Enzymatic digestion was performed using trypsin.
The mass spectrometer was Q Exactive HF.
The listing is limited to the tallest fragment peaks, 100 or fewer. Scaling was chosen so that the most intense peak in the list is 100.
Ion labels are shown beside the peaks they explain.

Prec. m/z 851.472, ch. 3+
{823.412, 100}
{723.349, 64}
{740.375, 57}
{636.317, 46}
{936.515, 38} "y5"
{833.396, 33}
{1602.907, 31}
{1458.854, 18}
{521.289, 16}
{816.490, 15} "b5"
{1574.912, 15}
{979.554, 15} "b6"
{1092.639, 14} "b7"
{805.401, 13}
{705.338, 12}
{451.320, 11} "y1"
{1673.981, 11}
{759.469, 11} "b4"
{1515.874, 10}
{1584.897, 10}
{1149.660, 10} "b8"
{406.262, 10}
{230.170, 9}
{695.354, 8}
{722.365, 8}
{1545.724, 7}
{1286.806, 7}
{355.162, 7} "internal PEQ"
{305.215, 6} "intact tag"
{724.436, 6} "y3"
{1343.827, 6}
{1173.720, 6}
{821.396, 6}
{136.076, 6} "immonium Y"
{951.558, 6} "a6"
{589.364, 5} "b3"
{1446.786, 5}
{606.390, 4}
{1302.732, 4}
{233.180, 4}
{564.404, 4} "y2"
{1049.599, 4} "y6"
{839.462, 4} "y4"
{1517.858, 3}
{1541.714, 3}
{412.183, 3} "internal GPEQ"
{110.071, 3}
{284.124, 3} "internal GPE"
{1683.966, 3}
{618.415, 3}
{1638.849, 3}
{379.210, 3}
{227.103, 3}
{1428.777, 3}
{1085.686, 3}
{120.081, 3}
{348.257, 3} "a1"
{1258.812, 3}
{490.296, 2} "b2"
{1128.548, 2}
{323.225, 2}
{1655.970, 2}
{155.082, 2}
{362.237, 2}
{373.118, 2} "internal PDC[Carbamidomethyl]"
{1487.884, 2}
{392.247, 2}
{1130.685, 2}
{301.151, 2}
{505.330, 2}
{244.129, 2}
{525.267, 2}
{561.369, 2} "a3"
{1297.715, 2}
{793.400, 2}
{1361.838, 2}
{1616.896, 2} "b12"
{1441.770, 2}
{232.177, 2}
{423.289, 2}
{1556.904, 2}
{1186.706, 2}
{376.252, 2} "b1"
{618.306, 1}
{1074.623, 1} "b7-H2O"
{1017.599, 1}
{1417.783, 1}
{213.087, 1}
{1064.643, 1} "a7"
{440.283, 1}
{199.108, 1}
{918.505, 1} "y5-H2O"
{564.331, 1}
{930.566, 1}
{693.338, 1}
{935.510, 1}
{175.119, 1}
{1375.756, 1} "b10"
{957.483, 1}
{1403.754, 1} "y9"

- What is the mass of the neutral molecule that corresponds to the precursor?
  Applying (m/z − 1.00728) × 3 yields 2551.394 Da.

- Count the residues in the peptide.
  Residues: 17.

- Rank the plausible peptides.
  - [TMTpro]-ANVK[Acetyl]GYLGPEQLPDC[Carbamidomethyl]LK[TMTpro] [90%]

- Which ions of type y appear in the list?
  y1, y2, y3, y4, y5, y6 and y9.

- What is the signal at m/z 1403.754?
  The annotation at m/z 1403.754 is y9, which stands for the last 9 residues (PEQLPDCLK), charge 1+.